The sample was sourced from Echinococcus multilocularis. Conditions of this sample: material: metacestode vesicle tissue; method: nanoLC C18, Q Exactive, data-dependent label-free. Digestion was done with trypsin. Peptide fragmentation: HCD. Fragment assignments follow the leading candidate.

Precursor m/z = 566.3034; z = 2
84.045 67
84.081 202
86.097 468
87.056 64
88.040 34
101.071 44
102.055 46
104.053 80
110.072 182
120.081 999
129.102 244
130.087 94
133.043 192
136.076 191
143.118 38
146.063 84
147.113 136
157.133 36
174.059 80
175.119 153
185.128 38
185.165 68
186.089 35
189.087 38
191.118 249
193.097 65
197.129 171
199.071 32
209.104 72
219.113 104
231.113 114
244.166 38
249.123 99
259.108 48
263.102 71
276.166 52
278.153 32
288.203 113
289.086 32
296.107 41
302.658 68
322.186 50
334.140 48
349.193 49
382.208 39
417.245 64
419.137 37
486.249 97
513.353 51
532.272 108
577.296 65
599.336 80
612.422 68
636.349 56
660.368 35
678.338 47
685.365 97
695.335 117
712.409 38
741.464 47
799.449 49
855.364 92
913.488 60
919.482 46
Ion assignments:
147.113 → y1
278.153 → y2
349.193 → y3
486.249 → y4
599.336 → y5
712.409 → y6
799.449 → y7
913.488 → y8
219.113 → b2
129.102 → y1-H2O
130.087 → y1-NH3
191.118 → a2
186.089 → int AN
209.104 → int HA
322.186 → int LHA
84.081 → immonium K-NH3
86.097 → immonium L/I
87.056 → immonium N
104.053 → immonium M
110.072 → immonium H
120.081 → immonium F
Best match: FANSLLHAMK
Match confidence: secure, 99%
PTMs: none | Formula: C51H82N14O13S | Theoretical neutral mass: 1130.5906 Da | Mass error: +1.4 ppm | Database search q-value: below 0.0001 | Observed mass: 1130.592 Da | Order not shown by the fragments: F1-A2
Apparently also in the isolation window: EFC[Carbamidomethyl]YDEIR (2+, m/z 566.24): y1 175.119, y2 288.203, y3 417.245, y4 532.272, y5 695.335, y6 855.364